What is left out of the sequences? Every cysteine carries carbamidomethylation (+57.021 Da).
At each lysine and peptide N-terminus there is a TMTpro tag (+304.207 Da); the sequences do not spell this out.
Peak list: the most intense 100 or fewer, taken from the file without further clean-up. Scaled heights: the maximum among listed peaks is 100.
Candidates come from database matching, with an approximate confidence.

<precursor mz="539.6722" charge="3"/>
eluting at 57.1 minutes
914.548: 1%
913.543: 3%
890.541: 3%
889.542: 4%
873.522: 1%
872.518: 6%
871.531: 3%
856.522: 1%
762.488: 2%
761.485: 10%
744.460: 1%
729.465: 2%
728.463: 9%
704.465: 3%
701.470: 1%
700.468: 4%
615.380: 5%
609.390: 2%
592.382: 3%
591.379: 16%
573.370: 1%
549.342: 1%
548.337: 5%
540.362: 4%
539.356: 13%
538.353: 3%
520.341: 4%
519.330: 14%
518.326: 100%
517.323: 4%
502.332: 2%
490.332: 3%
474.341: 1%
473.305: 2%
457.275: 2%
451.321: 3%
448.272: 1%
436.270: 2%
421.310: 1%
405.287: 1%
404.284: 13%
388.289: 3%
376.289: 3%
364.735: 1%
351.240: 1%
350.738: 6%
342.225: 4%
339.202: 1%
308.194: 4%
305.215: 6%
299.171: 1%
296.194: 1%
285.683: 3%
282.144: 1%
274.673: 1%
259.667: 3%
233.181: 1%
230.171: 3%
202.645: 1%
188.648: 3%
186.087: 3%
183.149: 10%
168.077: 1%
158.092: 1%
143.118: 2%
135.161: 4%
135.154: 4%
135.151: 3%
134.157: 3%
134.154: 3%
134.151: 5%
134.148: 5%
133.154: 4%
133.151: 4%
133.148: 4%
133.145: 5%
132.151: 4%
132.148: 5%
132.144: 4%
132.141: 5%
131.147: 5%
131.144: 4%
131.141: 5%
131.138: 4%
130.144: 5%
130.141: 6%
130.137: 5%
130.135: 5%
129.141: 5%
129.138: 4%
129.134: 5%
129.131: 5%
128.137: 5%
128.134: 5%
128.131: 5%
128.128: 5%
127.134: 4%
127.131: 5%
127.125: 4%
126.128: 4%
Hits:
1. VNPIQGLAS(-h2o)K, probability 0.90
Modifications: dehydration on S9 | Chemical formula: C61[13C]14H127N15[15N]4O19 | Monoisotopic mass: 1615.9907 Da | Bond coverage: 9 of 9 | Protein: Cytochrome c oxidase subunit 4 isoform 1, mitochondrial (COX4I1, P13073) | Location: 150-159 | Organism: Homo sapiens | Neutral mass: 1615.995 Da
Ion assignments: 451.32 y1+, 520.34 y2+, 591.38 y3+, 296.19 y3++, 704.47 y4+, 761.49 y5+, 889.54 y6+, 404.28 b1+, 518.33 b2+, 615.38 b3+, 728.46 b4+, 856.52 b5+, 913.54 b6+, 502.33 y2-H2O+, 573.37 y3-H2O+, 744.46 y5-NH3+, 871.53 y6-H2O+, 872.52 y6-NH3+, 436.27 y6-H2O++, 376.29 a1+, 490.33 a2+, 700.47 a4+, 158.09 int QG-CO, 186.09 int QG, 299.17 int IQG, 339.20 int PIQ, 305.22 cleaved tag, 126.13 reporter ion, 127.13 reporter ion, 127.13 reporter ion, 127.13 reporter ion, 128.13 reporter ion, 128.13 reporter ion, 128.13 reporter ion, 128.14 reporter ion, 129.13 reporter ion, 129.13 reporter ion, 129.14 reporter ion, 129.14 reporter ion, 130.14 reporter ion, 130.14 reporter ion, 130.14 reporter ion, 130.14 reporter ion, 131.14 reporter ion, 131.14 reporter ion, 131.14 reporter ion, 131.15 reporter ion, 132.14 reporter ion, 132.14 reporter ion, 132.15 reporter ion, 132.15 reporter ion, 133.15 reporter ion, 133.15 reporter ion, 133.15 reporter ion, 133.15 reporter ion, 134.15 reporter ion, 134.15 reporter ion, 134.15 reporter ion, 134.16 reporter ion, 135.15 reporter ion, 135.15 reporter ion, 135.16 reporter ion, 405.29 b1+ isotope, 519.33 b2+ isotope, 592.38 y3+ isotope, 701.47 a4+ isotope, 729.47 b4+ isotope, 762.49 y5+ isotope, 873.52 y6-NH3+ isotope, 890.54 y6+ isotope, 914.55 b6+ isotope

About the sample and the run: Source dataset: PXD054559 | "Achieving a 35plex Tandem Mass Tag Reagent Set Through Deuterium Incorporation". Sampled organism(s): Homo sapiens. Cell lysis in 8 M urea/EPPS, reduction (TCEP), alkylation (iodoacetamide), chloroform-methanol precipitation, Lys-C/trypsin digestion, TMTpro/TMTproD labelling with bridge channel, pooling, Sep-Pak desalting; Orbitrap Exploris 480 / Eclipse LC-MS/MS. Protein digestion was performed with trypsin. Acquired with HCD fragmentation.